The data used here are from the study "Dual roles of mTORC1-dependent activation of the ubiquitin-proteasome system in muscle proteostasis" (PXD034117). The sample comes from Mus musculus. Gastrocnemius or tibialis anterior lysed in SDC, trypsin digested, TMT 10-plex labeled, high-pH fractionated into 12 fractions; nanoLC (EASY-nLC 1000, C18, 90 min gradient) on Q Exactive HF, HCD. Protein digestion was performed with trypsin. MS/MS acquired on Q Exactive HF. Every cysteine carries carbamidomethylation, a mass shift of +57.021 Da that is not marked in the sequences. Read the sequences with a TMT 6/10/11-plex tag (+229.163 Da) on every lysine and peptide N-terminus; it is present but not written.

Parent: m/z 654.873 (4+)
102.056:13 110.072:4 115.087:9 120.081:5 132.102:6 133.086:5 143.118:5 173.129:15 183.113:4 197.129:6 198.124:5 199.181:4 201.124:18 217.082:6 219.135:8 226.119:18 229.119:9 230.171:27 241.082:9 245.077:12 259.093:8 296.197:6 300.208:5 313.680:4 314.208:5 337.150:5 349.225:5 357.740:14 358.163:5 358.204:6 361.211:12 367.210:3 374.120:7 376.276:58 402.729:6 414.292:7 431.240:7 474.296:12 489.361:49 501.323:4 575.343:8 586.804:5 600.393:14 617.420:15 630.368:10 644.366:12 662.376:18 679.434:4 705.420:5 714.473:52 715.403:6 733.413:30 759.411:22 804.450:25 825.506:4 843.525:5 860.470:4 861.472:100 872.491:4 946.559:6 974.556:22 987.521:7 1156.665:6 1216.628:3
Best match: MITSAAGIISLLDEEEPQLK (prob. 99%)
Formula: C110[13C]8H200N24[15N]2O37S; Share of listed intensity explained: 80%; Bonds covered: 13 of 19; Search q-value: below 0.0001; Protein: 26S proteasome non-ATPase regulatory subunit 1 (Psmd1, Q3TXS7); Position in protein: 1-20; Order not shown by the fragments: I9-L12, D13-E16
Ions assigned:
376.276  y(1)+
489.361  y(2)+
617.420  y(3)+
714.473  y(4)+
357.740  y(4)++
1216.628  y(8)+
361.211  b(1)+
474.296  b(2)+
575.343  b(3)+
662.376  b(4)+
733.413  b(5)+
804.450  b(6)+
861.472  b(7)+
974.556  b(8)+
600.393  y(3)-NH3+
349.225  y(4)-NH3++
825.506  y(5)-H2O+
644.366  b(4)-H2O+
715.403  b(5)-H2O+
1156.665  b(10)-H2O+
705.420  a(5)+
946.559  a(8)+
173.129  int IS-CO
183.113  int IS-H2O
198.124  int PQ-CO
201.124  int IS
217.082  int DE-CO
226.119  int PQ
229.119  int LD
241.082  int EE-H2O
245.077  int DE
259.093  int EE
296.197  int IIS-H2O
314.208  int IIS
358.163  int LDE
374.120  int DEE
102.056  imm(E)
230.171  whole tag